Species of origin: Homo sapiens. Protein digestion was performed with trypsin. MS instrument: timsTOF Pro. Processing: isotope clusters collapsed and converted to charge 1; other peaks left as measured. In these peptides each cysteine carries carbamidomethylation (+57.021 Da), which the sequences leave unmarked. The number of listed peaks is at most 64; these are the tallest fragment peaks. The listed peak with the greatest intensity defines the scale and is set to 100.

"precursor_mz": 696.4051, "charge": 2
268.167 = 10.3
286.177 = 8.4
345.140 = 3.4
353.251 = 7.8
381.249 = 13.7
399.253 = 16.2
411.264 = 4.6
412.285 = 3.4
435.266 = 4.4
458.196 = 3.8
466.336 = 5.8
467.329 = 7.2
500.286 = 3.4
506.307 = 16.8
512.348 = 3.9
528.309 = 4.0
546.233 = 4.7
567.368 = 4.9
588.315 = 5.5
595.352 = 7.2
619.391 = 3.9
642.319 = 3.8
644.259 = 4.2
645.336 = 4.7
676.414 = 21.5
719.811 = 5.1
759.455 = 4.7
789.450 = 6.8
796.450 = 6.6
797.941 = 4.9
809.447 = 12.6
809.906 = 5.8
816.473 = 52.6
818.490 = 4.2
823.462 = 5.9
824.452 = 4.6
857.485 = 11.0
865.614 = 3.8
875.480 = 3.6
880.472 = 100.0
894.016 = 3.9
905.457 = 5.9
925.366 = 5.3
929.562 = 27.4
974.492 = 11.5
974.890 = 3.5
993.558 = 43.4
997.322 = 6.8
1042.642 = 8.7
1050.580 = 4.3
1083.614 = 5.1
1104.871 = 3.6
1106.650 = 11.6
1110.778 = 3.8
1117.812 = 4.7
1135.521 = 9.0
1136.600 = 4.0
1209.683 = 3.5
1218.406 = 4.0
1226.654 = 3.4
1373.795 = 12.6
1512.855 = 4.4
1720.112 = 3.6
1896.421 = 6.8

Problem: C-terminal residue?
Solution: The residue is arginine (R).

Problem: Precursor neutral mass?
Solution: 1390.796 Da, i.e. (m/z − 1.00728) × 2.

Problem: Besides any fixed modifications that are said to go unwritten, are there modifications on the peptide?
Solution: Yes - oxidation on M7.

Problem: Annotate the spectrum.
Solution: y3 +LFR (435.266), y4 +A (506.307), y5 +L (619.391), y6 +G (676.414), y7 +M[Oxidation] (823.462), y8 +G (880.472), y9 +L (993.558), y10 +L (1106.650), b3 +ALT (286.177), b4 +L (399.253), b5 +L (512.348), y7-CH4SO (759.455), y8-CH4SO (816.473), y9-CH4SO (929.562), y10-CH4SO (1042.642), y11-H2O 2+ (595.352), b3-H2O (268.167), b4-H2O (381.249)

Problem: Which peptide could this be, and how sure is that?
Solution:
#1 ALTLLGM[Oxidation]GLALFR (0.99)

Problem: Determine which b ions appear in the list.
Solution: b3, b4 and b5.

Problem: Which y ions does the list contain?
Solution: y3, y4, y5, y6, y7, y8, y9 and y10.

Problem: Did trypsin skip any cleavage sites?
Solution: Missed cleavages: none.